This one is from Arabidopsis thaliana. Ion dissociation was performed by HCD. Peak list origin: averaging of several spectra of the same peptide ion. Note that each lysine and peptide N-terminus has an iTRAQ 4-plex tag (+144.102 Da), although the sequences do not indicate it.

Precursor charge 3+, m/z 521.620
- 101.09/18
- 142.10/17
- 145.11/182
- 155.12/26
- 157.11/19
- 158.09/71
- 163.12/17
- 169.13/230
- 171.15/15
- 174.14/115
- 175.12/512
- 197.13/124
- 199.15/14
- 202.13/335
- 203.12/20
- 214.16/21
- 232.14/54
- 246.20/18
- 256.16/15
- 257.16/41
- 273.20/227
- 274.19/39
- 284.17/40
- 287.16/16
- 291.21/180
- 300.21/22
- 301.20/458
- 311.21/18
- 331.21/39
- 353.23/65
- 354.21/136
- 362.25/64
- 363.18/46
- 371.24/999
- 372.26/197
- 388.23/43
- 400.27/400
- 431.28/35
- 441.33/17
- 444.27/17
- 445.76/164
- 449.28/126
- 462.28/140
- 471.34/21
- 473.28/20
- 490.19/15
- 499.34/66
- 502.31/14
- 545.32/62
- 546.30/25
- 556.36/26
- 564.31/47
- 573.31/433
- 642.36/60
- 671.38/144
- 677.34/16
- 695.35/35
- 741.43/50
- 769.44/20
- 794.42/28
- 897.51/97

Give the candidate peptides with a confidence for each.
#1 SVGGQPVVMDSAK [0.99]

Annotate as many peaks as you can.
145.11 = cleaved tag, 232.14 = b1, 273.20 = y1-H2O, 274.19 = y1-NH3, 291.21 = y1, 331.21 = b2, 362.25 = y2, 388.23 = b3, 431.28 = y3-H2O, 449.28 = y3, 545.32 = a5, 546.30 = y4-H2O, 564.31 = y4, 573.31 = b5, 677.34 = y5-H2O, 695.35 = y5, 794.42 = y6

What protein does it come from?
Glutamate-1-semialdehyde 2,1-aminomutase 2, chloroplastic (GSA2, Q42522), residues 75 to 87.

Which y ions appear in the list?
y1, y2, y3, y4, y5 and y6.